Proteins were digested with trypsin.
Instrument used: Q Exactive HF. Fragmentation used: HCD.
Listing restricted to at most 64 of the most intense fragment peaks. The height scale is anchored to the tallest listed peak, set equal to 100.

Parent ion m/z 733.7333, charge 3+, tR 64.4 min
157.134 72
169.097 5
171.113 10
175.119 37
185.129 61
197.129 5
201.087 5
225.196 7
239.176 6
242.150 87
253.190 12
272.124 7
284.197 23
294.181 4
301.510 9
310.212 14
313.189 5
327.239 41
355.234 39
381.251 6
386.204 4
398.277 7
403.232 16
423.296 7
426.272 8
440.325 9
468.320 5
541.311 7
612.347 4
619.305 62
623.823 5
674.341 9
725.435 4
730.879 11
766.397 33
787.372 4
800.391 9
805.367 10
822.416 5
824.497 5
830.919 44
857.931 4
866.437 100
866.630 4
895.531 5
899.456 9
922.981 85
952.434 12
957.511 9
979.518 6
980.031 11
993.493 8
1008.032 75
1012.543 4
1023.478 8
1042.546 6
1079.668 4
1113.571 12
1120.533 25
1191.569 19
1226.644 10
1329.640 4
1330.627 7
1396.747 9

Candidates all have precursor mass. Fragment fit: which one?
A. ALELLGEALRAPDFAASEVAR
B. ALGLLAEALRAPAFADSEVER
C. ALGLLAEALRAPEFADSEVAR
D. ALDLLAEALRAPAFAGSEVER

B, peptide ALGLLAEALRAPAFADSEVER.

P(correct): 0.99
Fragment annotation: 157.134 (a2+), 169.097 (internal AP), 171.113 (internal LG), 175.119 (y1+), 185.129 (b2+), 201.087 (internal AE), 242.150 (b3+), 272.124 (internal AEA), 284.197 (internal LGL), 327.239 (a4+), 355.234 (b4+), 386.204 (y3-NH3+), 403.232 (y3+), 440.325 (a5+), 468.320 (b5+), 619.305 (y5+), 674.341 (y12++), 730.879 (y13++), 766.397 (y14++), 805.367 (y7+), 830.919 (y15++), 857.931 (y16-NH3++), 866.437 (y16++), 922.981 (y17++), 952.434 (y8+), 979.518 (y18++), 1008.032 (y19++), 1023.478 (y9+), 1120.533 (y10+), 1191.569 (y11+)